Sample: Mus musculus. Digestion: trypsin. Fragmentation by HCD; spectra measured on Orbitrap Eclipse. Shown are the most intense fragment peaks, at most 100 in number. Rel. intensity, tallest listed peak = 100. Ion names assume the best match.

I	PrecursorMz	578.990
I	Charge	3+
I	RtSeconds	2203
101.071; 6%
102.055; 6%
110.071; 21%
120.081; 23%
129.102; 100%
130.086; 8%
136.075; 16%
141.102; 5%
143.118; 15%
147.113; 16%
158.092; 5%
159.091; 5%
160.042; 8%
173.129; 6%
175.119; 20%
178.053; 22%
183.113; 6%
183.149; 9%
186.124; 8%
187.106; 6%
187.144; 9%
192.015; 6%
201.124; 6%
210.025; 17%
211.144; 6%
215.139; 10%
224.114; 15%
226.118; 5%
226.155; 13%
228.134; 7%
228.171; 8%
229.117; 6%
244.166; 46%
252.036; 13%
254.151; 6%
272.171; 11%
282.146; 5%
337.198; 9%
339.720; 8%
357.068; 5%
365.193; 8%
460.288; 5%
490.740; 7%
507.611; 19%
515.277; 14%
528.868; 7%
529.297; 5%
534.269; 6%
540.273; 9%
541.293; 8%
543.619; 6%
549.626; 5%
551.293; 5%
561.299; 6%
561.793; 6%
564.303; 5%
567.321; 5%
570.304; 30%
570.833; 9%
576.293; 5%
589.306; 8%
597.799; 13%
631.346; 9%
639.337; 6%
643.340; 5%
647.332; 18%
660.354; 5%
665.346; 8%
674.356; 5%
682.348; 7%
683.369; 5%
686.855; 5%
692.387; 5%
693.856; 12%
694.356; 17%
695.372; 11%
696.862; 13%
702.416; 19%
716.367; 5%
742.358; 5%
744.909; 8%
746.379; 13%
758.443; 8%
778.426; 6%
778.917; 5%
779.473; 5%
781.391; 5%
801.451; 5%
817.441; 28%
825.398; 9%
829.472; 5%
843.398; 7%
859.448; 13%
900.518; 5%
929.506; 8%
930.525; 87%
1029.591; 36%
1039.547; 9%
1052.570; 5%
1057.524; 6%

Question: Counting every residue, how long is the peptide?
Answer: It has 15 residues.

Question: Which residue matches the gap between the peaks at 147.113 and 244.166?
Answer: The interval measures 97.053 and matches proline (P), residue mass 97.053.

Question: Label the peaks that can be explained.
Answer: {"147.11": "y1 +K", "244.17": "y2 +P", "339.72": "y6++", "779.47": "y7 +T", "570.83": "y10++ +FTI", "692.39": "y12++ +NE", "507.61": "y13+++ +H", "541.29": "y14+++ +T", "215.14": "b2 +LT", "742.36": "b6", "843.40": "b7 +T", "1057.52": "b9 +IT", "597.80": "b10++ +H", "647.33": "b11++ +V", "696.86": "b12++ +V", "129.10": "y1-H2O", "130.09": "y1-NH3", "226.16": "y2-H2O", "683.37": "y12-H2O++", "825.40": "b7-H2O", "187.14": "a2", "102.06": "immonium E", "110.07": "immonium H", "120.08": "immonium F"}

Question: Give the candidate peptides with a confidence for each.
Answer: LTHNEFTITHVVVPK [high]